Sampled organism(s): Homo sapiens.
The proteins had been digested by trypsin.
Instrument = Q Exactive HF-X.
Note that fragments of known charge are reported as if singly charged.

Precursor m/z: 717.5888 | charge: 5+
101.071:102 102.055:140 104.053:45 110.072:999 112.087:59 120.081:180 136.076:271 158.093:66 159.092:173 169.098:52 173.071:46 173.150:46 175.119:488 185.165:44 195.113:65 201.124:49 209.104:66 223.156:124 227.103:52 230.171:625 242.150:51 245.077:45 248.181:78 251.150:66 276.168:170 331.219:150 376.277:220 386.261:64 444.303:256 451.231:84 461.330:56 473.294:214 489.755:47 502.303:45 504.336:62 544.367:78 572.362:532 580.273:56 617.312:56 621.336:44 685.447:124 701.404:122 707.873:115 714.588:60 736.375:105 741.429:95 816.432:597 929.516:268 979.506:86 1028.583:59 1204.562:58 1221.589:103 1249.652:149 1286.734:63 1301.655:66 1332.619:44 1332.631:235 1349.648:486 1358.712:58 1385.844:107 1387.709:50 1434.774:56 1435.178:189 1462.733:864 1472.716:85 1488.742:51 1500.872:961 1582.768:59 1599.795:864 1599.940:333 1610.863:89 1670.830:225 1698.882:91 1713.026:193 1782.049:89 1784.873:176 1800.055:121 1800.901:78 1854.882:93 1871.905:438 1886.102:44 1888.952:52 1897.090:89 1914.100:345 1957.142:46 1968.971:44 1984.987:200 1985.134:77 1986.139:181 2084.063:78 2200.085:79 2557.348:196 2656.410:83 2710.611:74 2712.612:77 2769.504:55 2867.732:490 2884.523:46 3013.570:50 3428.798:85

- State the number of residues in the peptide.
  26 residues in total.

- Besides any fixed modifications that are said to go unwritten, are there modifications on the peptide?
  Yes, list a TMT 6/10/11-plex tag on the N-terminus and a TMT 6/10/11-plex tag on K8.

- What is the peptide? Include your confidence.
  [+229.1629]-TLQEDLVK[+229.1629]DVLSNAHIQNELEREFER
Estimated confidence: 0.99

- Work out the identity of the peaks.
  110.072 = H immonium, 1500.872 = b9, 1462.733 = y11, 1599.795 = y12, 230.171 = whole tag, 816.432 = b5, 572.362 = b3, 175.119 = y1, 1349.648 = y10, 1871.905 = y15, 1914.100 = b13, 1599.940 = b10, 929.516 = b6, 444.303 = b2, 1670.830 = y13, 473.294 = int K[+229.1629]D, 1984.987 = y16, 1713.026 = b11, 1986.139 = b14 isotope, 120.081 = F immonium, 1784.873 = y14, 331.219 = b1, 102.055 = E immonium, 685.447 = int DLVK[+229.1629], 223.156 = int HI-CO, 701.404 = b4, 1800.055 = b12, 1385.844 = b8, 736.375 = y5, 1221.589 = y9, 101.071 = Q immonium, 1854.882 = y15-NH3, 1897.090 = b13-NH3, 1782.049 = b12-H2O, 451.231 = y3, 2084.063 = y17, 544.367 = a3, 1985.134 = b14, 158.093 = y1-NH3, 251.150 = int HI, 209.104 = int AH, 1028.583 = b7, 1582.768 = y12-NH3, 112.087 = R-NH3 immonium, 1204.562 = y9-NH3, 580.273 = y4, 242.150 = int LQ, 201.124 = int LS, 489.755 = y7++, 1957.142 = a14, 245.077 = int ED, 1886.102 = a13, 1332.619 = y10-NH3

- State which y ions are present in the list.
  y1, y3, y4, y5, y7, y9, y10, y11, y12, y13, y14, y15, y16 and y17.

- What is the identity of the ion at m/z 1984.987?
  The annotation at m/z 1984.987 is y16, which stands for the last 16 residues (LSNAHIQNELEREFER), charge 1+.